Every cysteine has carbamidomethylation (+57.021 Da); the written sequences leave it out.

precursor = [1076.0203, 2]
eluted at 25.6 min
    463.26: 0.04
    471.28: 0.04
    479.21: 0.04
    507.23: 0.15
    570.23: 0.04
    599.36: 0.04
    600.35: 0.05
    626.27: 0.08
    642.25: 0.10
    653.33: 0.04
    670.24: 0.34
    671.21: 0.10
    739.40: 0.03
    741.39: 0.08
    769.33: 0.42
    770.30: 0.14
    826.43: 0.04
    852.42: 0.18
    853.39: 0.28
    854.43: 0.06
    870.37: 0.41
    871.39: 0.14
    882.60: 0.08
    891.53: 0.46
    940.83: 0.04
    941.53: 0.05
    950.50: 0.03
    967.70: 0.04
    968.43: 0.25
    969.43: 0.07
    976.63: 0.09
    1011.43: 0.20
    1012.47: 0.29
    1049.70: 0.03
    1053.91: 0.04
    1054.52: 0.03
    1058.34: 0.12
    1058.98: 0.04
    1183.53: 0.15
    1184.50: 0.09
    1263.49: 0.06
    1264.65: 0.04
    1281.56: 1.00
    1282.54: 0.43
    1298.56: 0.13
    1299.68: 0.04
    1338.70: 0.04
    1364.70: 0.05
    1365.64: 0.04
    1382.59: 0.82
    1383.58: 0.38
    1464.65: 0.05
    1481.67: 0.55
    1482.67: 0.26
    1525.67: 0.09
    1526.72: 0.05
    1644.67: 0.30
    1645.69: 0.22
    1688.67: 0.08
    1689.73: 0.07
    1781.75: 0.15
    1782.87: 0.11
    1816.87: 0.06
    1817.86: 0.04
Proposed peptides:
1) AQAVHYVTPTDDNLYQTSK	confident, 99%
Modifications: none
Chemical formula: C94H143N25O33
Theoretical neutral mass: 2150.0280 Da
Residues the ladder does not order: A1-Q2, T10-D11, T17-K19
Fragment matches: [(463.26, "y4"), (479.21, "a5"), (507.23, "b5"), (626.27, "y5"), (642.25, "a6"), (653.33, "b6-NH3"), (670.24, "b6"), (671.21, "b6 isotope"), (739.40, "y6"), (741.39, "a7 or y13 2+"), (769.33, "b7"), (770.30, "b7 isotope"), (852.42, "b8-H2O"), (853.39, "y7 or b8-NH3"), (870.37, "b8"), (871.39, "b8 isotope"), (882.60, "y15-H2O 2+"), (891.53, "y15 2+"), (940.83, "y16 2+"), (968.43, "y8"), (969.43, "y8 isotope"), (976.63, "y17 2+"), (1183.53, "b11"), (1184.50, "y10"), (1263.49, "y11-H2O"), (1264.65, "y11-H2O isotope"), (1281.56, "y11"), (1282.54, "y11 isotope"), (1298.56, "b12"), (1299.68, "b12 isotope"), (1364.70, "y12-H2O"), (1382.59, "y12"), (1383.58, "y12 isotope"), (1464.65, "y13-NH3"), (1481.67, "y13"), (1482.67, "y13 isotope"), (1525.67, "b14"), (1526.72, "b14 isotope"), (1644.67, "y14"), (1645.69, "y14 isotope"), (1688.67, "b15"), (1689.73, "b15 isotope"), (1781.75, "y15"), (1782.87, "y15 isotope"), (1816.87, "b16"), (1817.86, "b16 isotope")]

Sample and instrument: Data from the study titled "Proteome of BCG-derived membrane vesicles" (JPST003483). Material from Mycobacterium tuberculosis variant bovis BCG was analysed. The digest was prepared with trypsin. Instrument: LTQ Orbitrap Velos Pro. Low-resolution MS/MS; allow 0.5 m/z on fragment masses.